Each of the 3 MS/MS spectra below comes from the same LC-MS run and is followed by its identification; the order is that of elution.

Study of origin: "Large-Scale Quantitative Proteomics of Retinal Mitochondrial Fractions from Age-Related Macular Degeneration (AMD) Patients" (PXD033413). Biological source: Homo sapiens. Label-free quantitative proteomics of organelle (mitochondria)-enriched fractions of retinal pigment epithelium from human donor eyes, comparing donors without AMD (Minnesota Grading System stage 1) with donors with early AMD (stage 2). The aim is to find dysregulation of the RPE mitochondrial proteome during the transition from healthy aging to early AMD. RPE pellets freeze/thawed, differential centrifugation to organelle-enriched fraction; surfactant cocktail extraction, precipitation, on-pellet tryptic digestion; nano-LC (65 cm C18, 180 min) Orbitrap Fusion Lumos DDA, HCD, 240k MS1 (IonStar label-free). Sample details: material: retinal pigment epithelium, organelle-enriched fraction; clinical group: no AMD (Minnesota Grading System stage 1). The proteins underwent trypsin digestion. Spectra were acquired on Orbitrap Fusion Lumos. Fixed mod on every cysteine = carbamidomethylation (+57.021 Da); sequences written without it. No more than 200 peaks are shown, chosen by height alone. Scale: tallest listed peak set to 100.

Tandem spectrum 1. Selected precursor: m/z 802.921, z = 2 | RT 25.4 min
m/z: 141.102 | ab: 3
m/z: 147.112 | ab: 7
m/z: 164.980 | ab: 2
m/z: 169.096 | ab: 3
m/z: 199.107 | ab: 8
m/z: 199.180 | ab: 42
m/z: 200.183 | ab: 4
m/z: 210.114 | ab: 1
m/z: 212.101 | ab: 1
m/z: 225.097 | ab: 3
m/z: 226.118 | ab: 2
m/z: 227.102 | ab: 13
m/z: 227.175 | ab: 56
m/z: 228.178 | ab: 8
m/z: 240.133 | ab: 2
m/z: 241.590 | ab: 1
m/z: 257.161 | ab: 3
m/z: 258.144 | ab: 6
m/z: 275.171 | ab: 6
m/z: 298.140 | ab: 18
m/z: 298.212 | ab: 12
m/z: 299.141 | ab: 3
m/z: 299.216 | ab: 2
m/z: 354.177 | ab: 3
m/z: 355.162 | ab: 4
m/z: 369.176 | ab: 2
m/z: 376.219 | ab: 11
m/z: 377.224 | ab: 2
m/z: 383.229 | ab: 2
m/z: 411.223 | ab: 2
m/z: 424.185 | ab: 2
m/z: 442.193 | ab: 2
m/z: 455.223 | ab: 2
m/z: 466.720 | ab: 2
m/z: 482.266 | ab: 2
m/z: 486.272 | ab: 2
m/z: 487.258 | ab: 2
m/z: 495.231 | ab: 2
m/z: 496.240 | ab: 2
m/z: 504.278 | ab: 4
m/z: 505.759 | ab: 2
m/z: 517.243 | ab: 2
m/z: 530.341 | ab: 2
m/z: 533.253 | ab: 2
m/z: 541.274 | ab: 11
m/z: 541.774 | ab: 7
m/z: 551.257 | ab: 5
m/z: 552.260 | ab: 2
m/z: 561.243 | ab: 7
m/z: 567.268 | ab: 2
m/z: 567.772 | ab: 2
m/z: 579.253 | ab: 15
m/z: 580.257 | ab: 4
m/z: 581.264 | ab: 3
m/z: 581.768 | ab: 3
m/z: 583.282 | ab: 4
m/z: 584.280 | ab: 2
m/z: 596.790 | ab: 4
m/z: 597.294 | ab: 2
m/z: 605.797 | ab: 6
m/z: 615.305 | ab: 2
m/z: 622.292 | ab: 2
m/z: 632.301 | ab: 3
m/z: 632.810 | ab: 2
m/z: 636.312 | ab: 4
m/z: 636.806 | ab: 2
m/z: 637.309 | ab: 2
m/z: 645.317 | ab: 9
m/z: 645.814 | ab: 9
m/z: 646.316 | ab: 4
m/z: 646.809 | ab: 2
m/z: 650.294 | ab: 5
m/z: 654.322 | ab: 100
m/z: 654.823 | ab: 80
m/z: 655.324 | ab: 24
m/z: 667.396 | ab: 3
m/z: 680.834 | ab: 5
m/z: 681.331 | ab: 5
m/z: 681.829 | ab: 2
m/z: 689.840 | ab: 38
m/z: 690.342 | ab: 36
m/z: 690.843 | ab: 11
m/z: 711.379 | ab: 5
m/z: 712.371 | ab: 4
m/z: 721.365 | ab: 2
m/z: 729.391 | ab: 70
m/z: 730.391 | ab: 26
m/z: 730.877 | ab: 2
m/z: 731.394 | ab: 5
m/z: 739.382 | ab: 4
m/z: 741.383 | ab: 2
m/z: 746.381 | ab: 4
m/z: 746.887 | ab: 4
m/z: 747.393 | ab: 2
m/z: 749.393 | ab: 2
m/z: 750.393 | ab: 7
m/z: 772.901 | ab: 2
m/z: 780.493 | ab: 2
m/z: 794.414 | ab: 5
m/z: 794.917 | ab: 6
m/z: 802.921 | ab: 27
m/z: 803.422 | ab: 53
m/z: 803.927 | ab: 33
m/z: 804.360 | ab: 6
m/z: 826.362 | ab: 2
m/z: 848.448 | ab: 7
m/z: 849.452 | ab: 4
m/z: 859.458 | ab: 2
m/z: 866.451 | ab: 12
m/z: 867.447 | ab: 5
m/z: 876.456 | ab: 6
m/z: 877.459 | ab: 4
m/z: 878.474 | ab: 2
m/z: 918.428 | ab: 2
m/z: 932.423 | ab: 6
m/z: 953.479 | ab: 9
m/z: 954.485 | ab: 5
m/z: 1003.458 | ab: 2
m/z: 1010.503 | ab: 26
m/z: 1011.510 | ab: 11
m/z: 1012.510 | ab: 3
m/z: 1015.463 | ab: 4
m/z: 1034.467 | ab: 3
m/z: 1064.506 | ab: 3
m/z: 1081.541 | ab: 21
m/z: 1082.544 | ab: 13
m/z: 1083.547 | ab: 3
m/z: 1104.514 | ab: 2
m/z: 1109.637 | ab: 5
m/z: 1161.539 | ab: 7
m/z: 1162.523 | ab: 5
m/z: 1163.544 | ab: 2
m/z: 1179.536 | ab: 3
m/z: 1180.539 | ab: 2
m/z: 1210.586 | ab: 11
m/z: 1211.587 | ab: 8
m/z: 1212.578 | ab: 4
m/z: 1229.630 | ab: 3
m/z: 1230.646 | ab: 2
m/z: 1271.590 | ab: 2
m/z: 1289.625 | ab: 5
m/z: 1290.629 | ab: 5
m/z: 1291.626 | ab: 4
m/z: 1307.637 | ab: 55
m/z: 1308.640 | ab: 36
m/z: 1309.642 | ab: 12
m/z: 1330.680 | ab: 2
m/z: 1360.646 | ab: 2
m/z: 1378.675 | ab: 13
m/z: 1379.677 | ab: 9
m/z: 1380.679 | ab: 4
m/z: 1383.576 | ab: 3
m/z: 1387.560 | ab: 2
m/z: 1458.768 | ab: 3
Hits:
1. LLAPEAGSHPQQTQK (prob. 99%)
Matched intensity: 80%
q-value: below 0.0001
Species: Homo sapiens
Measured neutral mass: 1603.827 Da
Identified fragments:
* 141.102 = internal-AP-CO
* 147.112 = y1
* 169.096 = internal-AP
* 199.107 = internal-PE-CO
* 199.180 = a2
* 200.183 = a2 M+1
* 225.097 = internal-SH
* 226.118 = internal-PQ
* 227.102 = internal-PE
* 227.175 = b2
* 228.178 = b2 M+1
* 257.161 = y2-H2O
* 258.144 = y2-NH3
* 275.171 = y2
* 298.140 = internal-APE
* 298.212 = b3
* 299.141 = internal-APE M+1
* 299.216 = b3 M+1
* 354.177 = internal-PQQ
* 355.162 = internal-PEAG
* 369.176 = internal-APEA
* 376.219 = y3
* 377.224 = y3 M+1
* 411.223 = internal-LAPE
* 442.193 = internal-PEAGS
* 455.223 = internal-PQQT
* 486.272 = y4-H2O
* 487.258 = b10++
* 504.278 = y4
* 505.759 = y9++
* 541.274 = y10++
* 541.774 = y10++ M+1
* 579.253 = internal-PEAGSH
* 580.257 = internal-PEAGSH M+1
* 581.264 = internal-PEAGSH M+2
* 583.282 = internal-PQQTQ
* 584.280 = internal-PQQTQ M+1
* 596.790 = y11-H2O++
* 597.294 = y11-H2O++ M+1
* 605.797 = y11++
* 615.305 = y5-NH3
* 645.317 = y12-H2O++
* 645.814 = y12-NH3++
* 646.316 = y12-NH3++ M+1
* 654.322 = y12++
* 654.823 = y12++ M+1
* 655.324 = y12++ M+2
* 680.834 = y13-H2O++
* 681.331 = y13-NH3++
* 681.829 = y13-NH3++ M+1
* 689.840 = y13++
* 690.342 = y13++ M+1
* 690.843 = y13++ M+2
* 711.379 = y6-H2O
* 712.371 = y6-NH3
* 721.365 = b14-NH3++
* 729.391 = y6
* 730.391 = y6 M+1
* 731.394 = y6 M+2
* 746.381 = y14++
* 746.887 = y14++ M+1
* 747.393 = y14++ M+2
* 794.414 = precursor-NH3++
* 794.917 = precursor-NH3++ M+1
* 802.921 = precursor++
* 866.451 = y7
* 867.447 = y7 M+1
* 876.456 = b9
* 877.459 = b9 M+1
* 953.479 = y8
* 954.485 = y8 M+1
* 1010.503 = y9
* 1011.510 = y9 M+1
* 1012.510 = y9 M+2
* 1064.506 = y10-NH3
* 1081.541 = y10
* 1082.544 = y10 M+1
* 1083.547 = y10 M+2
* 1210.586 = y11
* 1211.587 = y11 M+1
* 1229.630 = b12
* 1289.625 = y12-H2O
* 1290.629 = y12-H2O M+1
* 1291.626 = y12-H2O M+2
* 1307.637 = y12
* 1308.640 = y12 M+1
* 1309.642 = y12 M+2
* 1330.680 = b13
* 1378.675 = y13
* 1379.677 = y13 M+1
* 1380.679 = y13 M+2

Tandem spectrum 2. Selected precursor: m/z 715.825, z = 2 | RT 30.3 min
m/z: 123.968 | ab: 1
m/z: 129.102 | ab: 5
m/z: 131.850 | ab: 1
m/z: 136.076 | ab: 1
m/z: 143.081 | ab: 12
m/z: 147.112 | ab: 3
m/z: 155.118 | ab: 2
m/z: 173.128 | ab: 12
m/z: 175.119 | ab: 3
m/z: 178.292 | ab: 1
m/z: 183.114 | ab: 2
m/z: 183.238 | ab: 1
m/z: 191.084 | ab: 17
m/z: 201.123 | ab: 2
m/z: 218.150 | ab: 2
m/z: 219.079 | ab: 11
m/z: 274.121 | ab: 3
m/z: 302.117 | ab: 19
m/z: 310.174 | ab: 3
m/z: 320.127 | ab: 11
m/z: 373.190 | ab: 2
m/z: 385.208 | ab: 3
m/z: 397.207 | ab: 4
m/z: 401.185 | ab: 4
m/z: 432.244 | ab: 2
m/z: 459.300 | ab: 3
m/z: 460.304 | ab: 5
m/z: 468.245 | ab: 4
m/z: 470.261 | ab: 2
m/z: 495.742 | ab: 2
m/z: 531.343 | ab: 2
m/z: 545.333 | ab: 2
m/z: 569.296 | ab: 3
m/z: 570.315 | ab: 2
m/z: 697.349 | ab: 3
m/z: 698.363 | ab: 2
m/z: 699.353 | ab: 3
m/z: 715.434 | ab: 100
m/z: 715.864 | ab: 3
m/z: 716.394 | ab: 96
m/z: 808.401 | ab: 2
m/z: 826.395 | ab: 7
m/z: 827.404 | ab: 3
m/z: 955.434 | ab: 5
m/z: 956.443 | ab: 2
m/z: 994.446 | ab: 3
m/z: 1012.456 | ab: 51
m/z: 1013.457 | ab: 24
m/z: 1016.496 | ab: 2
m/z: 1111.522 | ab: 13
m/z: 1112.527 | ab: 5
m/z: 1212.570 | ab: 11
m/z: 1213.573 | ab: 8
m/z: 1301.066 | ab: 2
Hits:
1. SMTVGEEQTASYK (prob. 99%)
Matched intensity: 47%
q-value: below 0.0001
Species: Homo sapiens
Measured neutral mass: 1429.635 Da
Identified fragments:
* 129.102 = y1-H2O
* 136.076 = immonium Y
* 147.112 = y1
* 173.128 = internal-TV-CO
* 183.114 = internal-TV-H2O
* 191.084 = a2
* 201.123 = internal-TV
* 219.079 = b2
* 302.117 = b3-H2O
* 310.174 = y2
* 320.127 = b3
* 397.207 = y3
* 401.185 = b4-H2O
* 468.245 = y4
* 569.296 = y5
* 697.349 = y6
* 826.395 = y7
* 827.404 = y7 M+1
* 955.434 = y8
* 956.443 = y8 M+1
* 994.446 = y9-H2O
* 1012.456 = y9
* 1013.457 = y9 M+1
* 1111.522 = y10
* 1112.527 = y10 M+1
* 1212.570 = y11
* 1213.573 = y11 M+1

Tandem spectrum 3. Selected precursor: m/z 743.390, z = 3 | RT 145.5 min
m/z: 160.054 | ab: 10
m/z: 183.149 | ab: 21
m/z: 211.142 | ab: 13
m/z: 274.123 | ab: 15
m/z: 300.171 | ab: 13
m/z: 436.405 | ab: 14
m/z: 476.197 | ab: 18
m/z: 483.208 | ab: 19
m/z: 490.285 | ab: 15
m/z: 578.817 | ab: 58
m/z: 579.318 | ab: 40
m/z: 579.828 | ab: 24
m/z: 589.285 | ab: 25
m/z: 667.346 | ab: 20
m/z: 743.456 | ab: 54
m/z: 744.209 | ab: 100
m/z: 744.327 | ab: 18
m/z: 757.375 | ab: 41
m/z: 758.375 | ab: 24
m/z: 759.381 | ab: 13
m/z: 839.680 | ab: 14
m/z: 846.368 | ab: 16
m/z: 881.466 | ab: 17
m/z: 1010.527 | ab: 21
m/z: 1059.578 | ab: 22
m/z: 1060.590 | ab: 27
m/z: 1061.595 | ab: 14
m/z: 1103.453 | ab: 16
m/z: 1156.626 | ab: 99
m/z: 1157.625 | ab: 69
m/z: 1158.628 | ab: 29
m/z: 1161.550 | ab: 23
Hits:
1. ICMAIPAMAIPPLIMDTLEK (prob. 90%)
Matched intensity: 61%
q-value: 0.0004
Species: Homo sapiens
Measured neutral mass: 2227.148 Da
Identified fragments:
* 183.149 = internal-IP-CO
* 211.142 = internal-IP
* 274.123 = b2
* 476.197 = b4
* 490.285 = y4
* 578.817 = y10++
* 579.318 = y10++ M+1
* 589.285 = b5
* 667.346 = internal-PPLIMD
* 757.375 = b7
* 758.375 = b7 M+1
* 759.381 = b7 M+2
* 1059.578 = y9
* 1060.590 = y9 M+1
* 1061.595 = y9 M+2
* 1156.626 = y10
* 1157.625 = y10 M+1
* 1158.628 = y10 M+2